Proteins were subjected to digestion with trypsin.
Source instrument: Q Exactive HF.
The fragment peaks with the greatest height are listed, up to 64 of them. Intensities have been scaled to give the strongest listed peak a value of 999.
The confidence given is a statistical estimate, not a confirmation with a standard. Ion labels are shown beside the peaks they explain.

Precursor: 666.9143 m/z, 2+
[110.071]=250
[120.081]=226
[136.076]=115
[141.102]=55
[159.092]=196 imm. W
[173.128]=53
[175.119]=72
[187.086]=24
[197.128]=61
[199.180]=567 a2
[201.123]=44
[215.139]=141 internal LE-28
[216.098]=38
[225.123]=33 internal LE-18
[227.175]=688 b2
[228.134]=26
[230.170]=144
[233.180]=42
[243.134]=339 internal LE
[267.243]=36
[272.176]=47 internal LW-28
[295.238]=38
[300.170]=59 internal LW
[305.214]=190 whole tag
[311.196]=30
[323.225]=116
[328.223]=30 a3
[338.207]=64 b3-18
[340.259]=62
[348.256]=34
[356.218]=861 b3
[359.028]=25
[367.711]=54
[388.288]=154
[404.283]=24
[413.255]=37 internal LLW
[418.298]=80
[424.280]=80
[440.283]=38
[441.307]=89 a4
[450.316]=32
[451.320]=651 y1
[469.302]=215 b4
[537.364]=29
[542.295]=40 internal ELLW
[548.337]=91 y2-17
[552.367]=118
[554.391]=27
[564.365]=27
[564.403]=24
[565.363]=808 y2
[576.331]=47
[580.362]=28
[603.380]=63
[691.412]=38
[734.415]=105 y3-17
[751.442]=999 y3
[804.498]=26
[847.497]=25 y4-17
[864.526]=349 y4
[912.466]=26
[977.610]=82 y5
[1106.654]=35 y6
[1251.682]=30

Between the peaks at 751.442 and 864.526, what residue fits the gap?
A difference of 113.084 is observed; it matches leucine or isoleucine (L/I), residue mass 113.084.

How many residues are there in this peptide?
Number of residues: 8.

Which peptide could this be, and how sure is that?
LLELLWNK[TMTpro] - 99%